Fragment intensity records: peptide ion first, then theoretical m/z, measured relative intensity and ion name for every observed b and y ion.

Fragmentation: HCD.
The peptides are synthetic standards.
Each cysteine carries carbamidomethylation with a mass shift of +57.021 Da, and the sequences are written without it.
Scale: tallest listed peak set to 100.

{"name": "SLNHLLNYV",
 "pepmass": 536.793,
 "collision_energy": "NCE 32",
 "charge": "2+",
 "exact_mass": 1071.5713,
 "data": [
  {"mz": 118.086, "intensity": 41, "annotation": "y1+"},
  {"mz": 201.123, "intensity": 10, "annotation": "b2+"},
  {"mz": 281.150, "intensity": 46, "annotation": "y2+"},
  {"mz": 339.700, "intensity": 3, "annotation": "b6++"},
  {"mz": 396.722, "intensity": 6, "annotation": "b7++"},
  {"mz": 452.225, "intensity": 34, "annotation": "b4+"},
  {"mz": 565.309, "intensity": 69, "annotation": "b5+"},
  {"mz": 678.393, "intensity": 62, "annotation": "b6+"},
  {"mz": 792.436, "intensity": 100, "annotation": "b7+"},
  {"mz": 955.500, "intensity": 29, "annotation": "b8+"}
]}

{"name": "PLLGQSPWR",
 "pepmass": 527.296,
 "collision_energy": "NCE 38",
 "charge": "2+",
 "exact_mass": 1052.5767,
 "data": [
  {"mz": 175.119, "intensity": 11, "annotation": "y1+"},
  {"mz": 211.144, "intensity": 62, "annotation": "b2+"},
  {"mz": 324.228, "intensity": 5, "annotation": "b3+"},
  {"mz": 337.174, "intensity": 1, "annotation": "y5++"},
  {"mz": 361.198, "intensity": 1, "annotation": "y2+"},
  {"mz": 381.250, "intensity": 2, "annotation": "b4+"},
  {"mz": 458.251, "intensity": 11, "annotation": "y3+"},
  {"mz": 509.308, "intensity": 1, "annotation": "b5+"},
  {"mz": 545.283, "intensity": 14, "annotation": "y4+"},
  {"mz": 596.340, "intensity": 1, "annotation": "b6+"},
  {"mz": 673.342, "intensity": 8, "annotation": "y5+"},
  {"mz": 730.363, "intensity": 70, "annotation": "y6+"},
  {"mz": 843.447, "intensity": 100, "annotation": "y7+"},
  {"mz": 956.531, "intensity": 33, "annotation": "y8+"}
]}

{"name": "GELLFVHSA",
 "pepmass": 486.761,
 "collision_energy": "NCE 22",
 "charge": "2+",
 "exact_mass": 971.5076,
 "data": [
  {"mz": 177.087, "intensity": 3, "annotation": "y2+"},
  {"mz": 187.071, "intensity": 42, "annotation": "b2+"},
  {"mz": 280.645, "intensity": 1, "annotation": "y5++"},
  {"mz": 300.155, "intensity": 64, "annotation": "b3+"},
  {"mz": 314.146, "intensity": 19, "annotation": "y3+"},
  {"mz": 337.187, "intensity": 2, "annotation": "y6++"},
  {"mz": 393.729, "intensity": 30, "annotation": "y7++"},
  {"mz": 398.721, "intensity": 1, "annotation": "b7++"},
  {"mz": 413.214, "intensity": 22, "annotation": "y4+"},
  {"mz": 442.237, "intensity": 1, "annotation": "b8++"},
  {"mz": 458.250, "intensity": 1, "annotation": "y8++"},
  {"mz": 560.283, "intensity": 100, "annotation": "y5+"},
  {"mz": 659.376, "intensity": 3, "annotation": "b6+"},
  {"mz": 673.367, "intensity": 73, "annotation": "y6+"},
  {"mz": 786.451, "intensity": 45, "annotation": "y7+"},
  {"mz": 796.435, "intensity": 2, "annotation": "b7+"}
]}

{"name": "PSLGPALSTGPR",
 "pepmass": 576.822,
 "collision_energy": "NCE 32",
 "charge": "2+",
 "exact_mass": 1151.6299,
 "data": [
  {"mz": 175.119, "intensity": 1, "annotation": "y1+"},
  {"mz": 185.092, "intensity": 38, "annotation": "b2+"},
  {"mz": 272.172, "intensity": 1, "annotation": "y2+"},
  {"mz": 298.176, "intensity": 9, "annotation": "b3+"},
  {"mz": 329.193, "intensity": 3, "annotation": "y3+"},
  {"mz": 355.198, "intensity": 11, "annotation": "b4+"},
  {"mz": 399.727, "intensity": 17, "annotation": "y8++"},
  {"mz": 428.238, "intensity": 6, "annotation": "y9++"},
  {"mz": 430.241, "intensity": 5, "annotation": "y4+"},
  {"mz": 484.780, "intensity": 2, "annotation": "y10++"},
  {"mz": 517.273, "intensity": 20, "annotation": "y5+"},
  {"mz": 523.287, "intensity": 1, "annotation": "b6+"},
  {"mz": 528.296, "intensity": 1, "annotation": "y11++"},
  {"mz": 630.357, "intensity": 14, "annotation": "y6+"},
  {"mz": 636.372, "intensity": 2, "annotation": "b7+"},
  {"mz": 701.394, "intensity": 9, "annotation": "y7+"},
  {"mz": 723.404, "intensity": 1, "annotation": "b8+"},
  {"mz": 798.447, "intensity": 71, "annotation": "y8+"},
  {"mz": 855.468, "intensity": 100, "annotation": "y9+"},
  {"mz": 968.552, "intensity": 42, "annotation": "y10+"},
  {"mz": 978.525, "intensity": 1, "annotation": "b11+"},
  {"mz": 1055.584, "intensity": 44, "annotation": "y11+"}
]}

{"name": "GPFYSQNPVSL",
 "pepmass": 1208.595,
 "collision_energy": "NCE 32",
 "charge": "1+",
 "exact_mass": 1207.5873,
 "data": [
  {"mz": 155.081, "intensity": 36, "annotation": "b2+"},
  {"mz": 219.134, "intensity": 17, "annotation": "y2+"},
  {"mz": 302.150, "intensity": 100, "annotation": "b3+"},
  {"mz": 318.202, "intensity": 6, "annotation": "y3+"},
  {"mz": 415.255, "intensity": 100, "annotation": "y4+"},
  {"mz": 465.213, "intensity": 40, "annotation": "b4+"},
  {"mz": 529.298, "intensity": 25, "annotation": "y5+"},
  {"mz": 552.245, "intensity": 36, "annotation": "b5+"},
  {"mz": 657.357, "intensity": 2, "annotation": "y6+"},
  {"mz": 680.304, "intensity": 38, "annotation": "b6+"},
  {"mz": 794.347, "intensity": 39, "annotation": "b7+"},
  {"mz": 891.400, "intensity": 14, "annotation": "b8+"},
  {"mz": 990.468, "intensity": 11, "annotation": "b9+"},
  {"mz": 1077.500, "intensity": 5, "annotation": "b10+"}
]}

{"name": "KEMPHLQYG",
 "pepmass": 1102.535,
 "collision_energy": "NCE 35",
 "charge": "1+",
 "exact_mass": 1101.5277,
 "data": [
  {"mz": 239.103, "intensity": 4, "annotation": "y2+"},
  {"mz": 258.145, "intensity": 5, "annotation": "b2+"},
  {"mz": 367.161, "intensity": 8, "annotation": "y3+"},
  {"mz": 389.185, "intensity": 27, "annotation": "b3+"},
  {"mz": 480.245, "intensity": 7, "annotation": "y4+"},
  {"mz": 486.238, "intensity": 4, "annotation": "b4+"},
  {"mz": 617.304, "intensity": 38, "annotation": "y5+"},
  {"mz": 623.297, "intensity": 49, "annotation": "b5+"},
  {"mz": 714.357, "intensity": 100, "annotation": "y6+"},
  {"mz": 736.381, "intensity": 68, "annotation": "b6+"},
  {"mz": 845.397, "intensity": 19, "annotation": "y7+"},
  {"mz": 864.440, "intensity": 41, "annotation": "b7+"},
  {"mz": 974.440, "intensity": 4, "annotation": "y8+"},
  {"mz": 1027.503, "intensity": 18, "annotation": "b8+"}
]}

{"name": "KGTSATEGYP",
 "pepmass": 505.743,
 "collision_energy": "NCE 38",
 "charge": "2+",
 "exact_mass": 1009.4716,
 "data": [
  {"mz": 116.071, "intensity": 100, "annotation": "y1+"},
  {"mz": 186.124, "intensity": 2, "annotation": "b2+"},
  {"mz": 279.134, "intensity": 2, "annotation": "y2+"},
  {"mz": 287.171, "intensity": 2, "annotation": "b3+"},
  {"mz": 374.203, "intensity": 1, "annotation": "b4+"},
  {"mz": 445.241, "intensity": 4, "annotation": "b5+"},
  {"mz": 546.288, "intensity": 4, "annotation": "b6+"},
  {"mz": 675.331, "intensity": 3, "annotation": "b7+"},
  {"mz": 732.352, "intensity": 19, "annotation": "b8+"},
  {"mz": 895.416, "intensity": 5, "annotation": "b9+"}
]}

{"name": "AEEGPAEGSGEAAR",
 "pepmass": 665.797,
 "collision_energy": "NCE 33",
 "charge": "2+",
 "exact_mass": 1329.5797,
 "data": [
  {"mz": 175.119, "intensity": 10, "annotation": "y1+"},
  {"mz": 201.087, "intensity": 51, "annotation": "b2+"},
  {"mz": 317.193, "intensity": 9, "annotation": "y3+"},
  {"mz": 330.130, "intensity": 8, "annotation": "b3+"},
  {"mz": 387.151, "intensity": 6, "annotation": "b4+"},
  {"mz": 446.236, "intensity": 4, "annotation": "y4+"},
  {"mz": 472.725, "intensity": 44, "annotation": "y10++"},
  {"mz": 484.204, "intensity": 7, "annotation": "b5+"},
  {"mz": 501.236, "intensity": 24, "annotation": "y11++"},
  {"mz": 503.257, "intensity": 13, "annotation": "y5+"},
  {"mz": 555.241, "intensity": 5, "annotation": "b6+"},
  {"mz": 565.757, "intensity": 4, "annotation": "y12++"},
  {"mz": 590.289, "intensity": 15, "annotation": "y6+"},
  {"mz": 647.311, "intensity": 100, "annotation": "y7+"},
  {"mz": 684.284, "intensity": 3, "annotation": "b7+"},
  {"mz": 776.353, "intensity": 48, "annotation": "y8+"},
  {"mz": 847.390, "intensity": 23, "annotation": "y9+"},
  {"mz": 944.443, "intensity": 50, "annotation": "y10+"},
  {"mz": 1001.465, "intensity": 47, "annotation": "y11+"},
  {"mz": 1130.507, "intensity": 17, "annotation": "y12+"}
]}

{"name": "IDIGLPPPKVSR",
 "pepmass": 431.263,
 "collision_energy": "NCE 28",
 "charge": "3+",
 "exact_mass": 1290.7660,
 "data": [
  {"mz": 175.119, "intensity": 1, "annotation": "y1+"},
  {"mz": 229.118, "intensity": 20, "annotation": "b2+"},
  {"mz": 262.151, "intensity": 1, "annotation": "y2+"},
  {"mz": 293.687, "intensity": 3, "annotation": "y5++"},
  {"mz": 342.214, "intensity": 15, "annotation": "y6++"},
  {"mz": 361.219, "intensity": 1, "annotation": "y3+"},
  {"mz": 390.740, "intensity": 100, "annotation": "y7++"},
  {"mz": 399.224, "intensity": 5, "annotation": "b4+"},
  {"mz": 447.282, "intensity": 4, "annotation": "y8++"},
  {"mz": 475.793, "intensity": 15, "annotation": "y9++"},
  {"mz": 489.314, "intensity": 1, "annotation": "y4+"},
  {"mz": 512.308, "intensity": 1, "annotation": "b5+"},
  {"mz": 532.335, "intensity": 14, "annotation": "y10++"},
  {"mz": 586.367, "intensity": 9, "annotation": "y5+"},
  {"mz": 589.848, "intensity": 8, "annotation": "y11++"},
  {"mz": 683.420, "intensity": 16, "annotation": "y6+"},
  {"mz": 780.473, "intensity": 48, "annotation": "y7+"},
  {"mz": 893.557, "intensity": 1, "annotation": "y8+"},
  {"mz": 950.578, "intensity": 4, "annotation": "y9+"}
]}

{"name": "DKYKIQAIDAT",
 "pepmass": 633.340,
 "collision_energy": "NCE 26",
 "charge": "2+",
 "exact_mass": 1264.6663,
 "data": [
  {"mz": 120.066, "intensity": 17, "annotation": "y1+"},
  {"mz": 191.103, "intensity": 21, "annotation": "y2+"},
  {"mz": 244.129, "intensity": 23, "annotation": "b2+"},
  {"mz": 306.130, "intensity": 16, "annotation": "y3+"},
  {"mz": 388.719, "intensity": 1, "annotation": "b6++"},
  {"mz": 407.193, "intensity": 12, "annotation": "b3+"},
  {"mz": 419.214, "intensity": 5, "annotation": "y4+"},
  {"mz": 424.237, "intensity": 12, "annotation": "b7++"},
  {"mz": 480.779, "intensity": 22, "annotation": "b8++"},
  {"mz": 490.251, "intensity": 9, "annotation": "y5+"},
  {"mz": 535.287, "intensity": 11, "annotation": "b4+"},
  {"mz": 538.293, "intensity": 100, "annotation": "b9++"},
  {"mz": 573.811, "intensity": 73, "annotation": "b10++"},
  {"mz": 575.827, "intensity": 13, "annotation": "y10++"},
  {"mz": 618.309, "intensity": 9, "annotation": "y6+"},
  {"mz": 648.372, "intensity": 18, "annotation": "b5+"},
  {"mz": 731.393, "intensity": 4, "annotation": "y7+"},
  {"mz": 776.430, "intensity": 18, "annotation": "b6+"},
  {"mz": 847.467, "intensity": 17, "annotation": "b7+"},
  {"mz": 859.488, "intensity": 8, "annotation": "y8+"},
  {"mz": 960.551, "intensity": 47, "annotation": "b8+"},
  {"mz": 1022.552, "intensity": 20, "annotation": "y9+"},
  {"mz": 1075.578, "intensity": 17, "annotation": "b9+"},
  {"mz": 1146.615, "intensity": 6, "annotation": "b10+"}
]}

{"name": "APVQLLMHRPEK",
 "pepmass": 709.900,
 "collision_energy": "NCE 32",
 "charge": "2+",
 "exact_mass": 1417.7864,
 "data": [
  {"mz": 147.113, "intensity": 20, "annotation": "y1+"},
  {"mz": 169.097, "intensity": 49, "annotation": "b2+"},
  {"mz": 268.166, "intensity": 20, "annotation": "b3+"},
  {"mz": 373.208, "intensity": 30, "annotation": "y3+"},
  {"mz": 396.224, "intensity": 36, "annotation": "b4+"},
  {"mz": 455.750, "intensity": 4, "annotation": "y7++"},
  {"mz": 509.308, "intensity": 22, "annotation": "b5+"},
  {"mz": 512.292, "intensity": 11, "annotation": "y8++"},
  {"mz": 523.800, "intensity": 5, "annotation": "b9++"},
  {"mz": 529.309, "intensity": 31, "annotation": "y4+"},
  {"mz": 576.321, "intensity": 29, "annotation": "y9++"},
  {"mz": 622.392, "intensity": 18, "annotation": "b6+"},
  {"mz": 625.856, "intensity": 14, "annotation": "y10++"},
  {"mz": 636.848, "intensity": 11, "annotation": "b11++"},
  {"mz": 666.368, "intensity": 58, "annotation": "y5+"},
  {"mz": 674.382, "intensity": 75, "annotation": "y11++"},
  {"mz": 753.433, "intensity": 6, "annotation": "b7+"},
  {"mz": 797.409, "intensity": 85, "annotation": "y6+"},
  {"mz": 910.493, "intensity": 100, "annotation": "y7+"},
  {"mz": 1023.577, "intensity": 85, "annotation": "y8+"},
  {"mz": 1046.593, "intensity": 21, "annotation": "b9+"},
  {"mz": 1151.635, "intensity": 61, "annotation": "y9+"},
  {"mz": 1250.704, "intensity": 37, "annotation": "y10+"}
]}

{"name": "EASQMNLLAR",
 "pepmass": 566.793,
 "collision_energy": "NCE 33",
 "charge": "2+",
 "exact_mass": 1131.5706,
 "data": [
  {"mz": 175.119, "intensity": 26, "annotation": "y1+"},
  {"mz": 201.087, "intensity": 20, "annotation": "b2+"},
  {"mz": 246.156, "intensity": 45, "annotation": "y2+"},
  {"mz": 288.119, "intensity": 4, "annotation": "b3+"},
  {"mz": 359.240, "intensity": 45, "annotation": "y3+"},
  {"mz": 416.178, "intensity": 2, "annotation": "b4+"},
  {"mz": 423.237, "intensity": 5, "annotation": "y7++"},
  {"mz": 466.753, "intensity": 2, "annotation": "y8++"},
  {"mz": 472.324, "intensity": 30, "annotation": "y4+"},
  {"mz": 502.271, "intensity": 1, "annotation": "y9++"},
  {"mz": 547.218, "intensity": 1, "annotation": "b5+"},
  {"mz": 586.367, "intensity": 84, "annotation": "y5+"},
  {"mz": 717.408, "intensity": 100, "annotation": "y6+"},
  {"mz": 845.466, "intensity": 24, "annotation": "y7+"},
  {"mz": 932.498, "intensity": 44, "annotation": "y8+"},
  {"mz": 1003.535, "intensity": 4, "annotation": "y9+"}
]}